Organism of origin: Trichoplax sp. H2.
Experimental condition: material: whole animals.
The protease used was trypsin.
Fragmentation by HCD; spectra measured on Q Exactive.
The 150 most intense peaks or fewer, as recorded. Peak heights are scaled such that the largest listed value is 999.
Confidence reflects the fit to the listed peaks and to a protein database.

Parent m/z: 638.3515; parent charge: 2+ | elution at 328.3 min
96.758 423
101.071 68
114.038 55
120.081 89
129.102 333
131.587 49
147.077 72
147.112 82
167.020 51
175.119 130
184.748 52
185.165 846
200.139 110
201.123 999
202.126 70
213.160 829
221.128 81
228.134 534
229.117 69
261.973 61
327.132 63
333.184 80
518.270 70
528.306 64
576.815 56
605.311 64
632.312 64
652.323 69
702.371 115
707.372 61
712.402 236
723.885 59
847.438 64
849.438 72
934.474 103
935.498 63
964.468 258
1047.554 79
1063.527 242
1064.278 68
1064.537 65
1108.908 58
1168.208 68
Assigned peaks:
120.081 imm(F)
129.102 y1-H2O
147.112 y1
185.165 a2
200.139 y2-H2O
201.123 y2-NH3
202.126 y2-NH3 13C
213.160 b2
528.306 y5
702.371 y7
849.438 y8
964.468 y9
1063.527 y10
1064.537 y10 13C
Proposed peptide: VLVDFSSPNVAK
Conf.: 99%
Precursor error: +1.1 ppm
Intensity explained: 58%
Bonds covered: 6 of 11
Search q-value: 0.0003
Order taken from the database: V1-L2, P8-A11